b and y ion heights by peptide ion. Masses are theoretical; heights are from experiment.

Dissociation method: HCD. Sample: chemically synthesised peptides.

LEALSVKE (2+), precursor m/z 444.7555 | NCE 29
148.060	9	y1
243.134	83	b2
276.155	57	y2
314.171	25	b3
371.229	6	b7++
375.224	13	y3
462.256	32	y4
575.340	19	y5
646.377	100	y6
775.420	43	y7

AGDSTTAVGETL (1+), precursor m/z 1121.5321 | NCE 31
132.102	4	y1
233.150	24	y2
244.093	40	b3
331.125	23	b4
419.214	11	y4
432.173	6	b5
518.282	17	y5
533.220	30	b6
589.319	7	y6
604.257	100	b7
690.367	7	y7
703.326	33	b8
760.347	13	b9
889.390	13	b10

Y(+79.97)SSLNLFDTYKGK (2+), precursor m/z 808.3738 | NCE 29
147.113	13	y1
204.134	47	y2
331.069	43	b2
332.229	32	y3
418.101	38	b3
495.293	16	y4
531.185	4	b4
596.340	47	y5
599.827	15	y10++
643.343	46	y11++
645.228	6	b5
686.859	15	y12++
711.367	56	y6
758.312	25	b6
858.436	100	y7
905.380	5	b7
971.520	58	y8
1085.563	93	y9
1121.455	5	b9
1198.647	20	y10
1285.679	13	y11

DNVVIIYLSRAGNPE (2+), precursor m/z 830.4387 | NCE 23
230.077	9	b2
245.113	100	y2
329.146	22	b3
359.156	7	y3
416.178	3	y4
428.214	23	b4
487.215	13	y5
541.298	18	b5
643.316	11	y6
654.382	9	b6
708.386	1	b13++
730.348	13	y7
817.445	5	b7
843.432	9	y8
930.529	4	b8
1006.495	16	y9
1017.562	2	b9
1119.579	14	y10
1173.663	14	b10
1232.663	12	y11
1244.700	6	b11
1301.721	4	b12
1331.732	4	y12
1415.764	32	b13